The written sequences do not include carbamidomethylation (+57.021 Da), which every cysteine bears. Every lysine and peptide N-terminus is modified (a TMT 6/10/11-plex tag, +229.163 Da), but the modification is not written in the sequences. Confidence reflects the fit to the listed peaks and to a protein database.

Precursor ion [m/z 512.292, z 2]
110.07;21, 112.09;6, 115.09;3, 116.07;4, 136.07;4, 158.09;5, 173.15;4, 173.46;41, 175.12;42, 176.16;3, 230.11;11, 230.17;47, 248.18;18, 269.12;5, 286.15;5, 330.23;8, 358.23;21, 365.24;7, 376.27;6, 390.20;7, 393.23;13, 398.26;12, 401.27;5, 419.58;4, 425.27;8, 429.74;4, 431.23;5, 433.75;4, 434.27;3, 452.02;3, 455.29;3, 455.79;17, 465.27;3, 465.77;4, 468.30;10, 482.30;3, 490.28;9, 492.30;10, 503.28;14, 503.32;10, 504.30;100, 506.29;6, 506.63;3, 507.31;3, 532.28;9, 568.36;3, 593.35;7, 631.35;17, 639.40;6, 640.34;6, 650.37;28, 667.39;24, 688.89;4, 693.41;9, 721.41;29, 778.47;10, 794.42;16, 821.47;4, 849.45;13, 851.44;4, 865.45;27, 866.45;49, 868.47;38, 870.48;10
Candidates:
1. YVTGAQR 99%
PTMs: only the fixed ones
Explained intensity: 30%
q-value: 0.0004
From protein: Centromere/kinetochore protein zw10 homolog (ZW10, O43264)
Residues: 131-137
Measured neutral mass: 1022.569 Da
Residues whose order the peaks leave open: none
Peak labels:
110.07;21 [?], 112.09;6 [immonium R-17], 115.09;3 [?], 116.07;4 [?], 136.07;4 [immonium Y], 158.09;5 [y1-17], 173.15;4 [?], 173.46;41 [?], 175.12;42 [y1], 176.16;3 [?], 230.11;11 [internal TGA], 230.17;47 [cleaved tag], 248.18;18 [?], 269.12;5 [?], 286.15;5 [y2-17], 330.23;8 [?], 358.23;21 [?], 365.24;7 [a1], 376.27;6 [?], 390.20;7 [?], 393.23;13 [b1], 398.26;12 [?], 401.27;5 [?], 419.58;4 [?], 425.27;8 [?], 429.74;4 [?], 431.23;5 [y4], 433.75;4 [?], 434.27;3 [?], 452.02;3 [?], 455.29;3 [?], 455.79;17 [?], 465.27;3 [?], 465.77;4 [?], 468.30;10 [?], 482.30;3 [?], 490.28;9 [?], 492.30;10 [b2], 503.28;14 [?], 503.32;10 [?], 504.30;100 [?], 506.29;6 [?], 506.63;3 [?], 507.31;3 [?], 532.28;9 [y5], 568.36;3 [?], 593.35;7 [b3], 631.35;17 [y6], 639.40;6 [?], 640.34;6 [?], 650.37;28 [b4], 667.39;24 [?], 688.89;4 [?], 693.41;9 [a5], 721.41;29 [b5], 778.47;10 [?], 794.42;16 [?], 821.47;4 [?], 849.45;13 [?], 851.44;4 [?], 865.45;27 [?], 866.45;49 [?], 868.47;38 [?], 870.48;10 [?]

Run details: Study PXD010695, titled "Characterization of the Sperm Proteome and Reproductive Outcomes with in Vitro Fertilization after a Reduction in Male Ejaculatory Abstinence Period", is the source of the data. The specimen is from Homo sapiens. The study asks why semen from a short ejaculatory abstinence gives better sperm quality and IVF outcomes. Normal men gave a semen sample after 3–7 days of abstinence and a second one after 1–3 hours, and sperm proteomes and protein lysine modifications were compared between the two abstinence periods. The sample: material: sperm from semen; clinical group: normal. Digestion protease: trypsin. Instrument used: Orbitrap Fusion. Fragmentation used: HCD.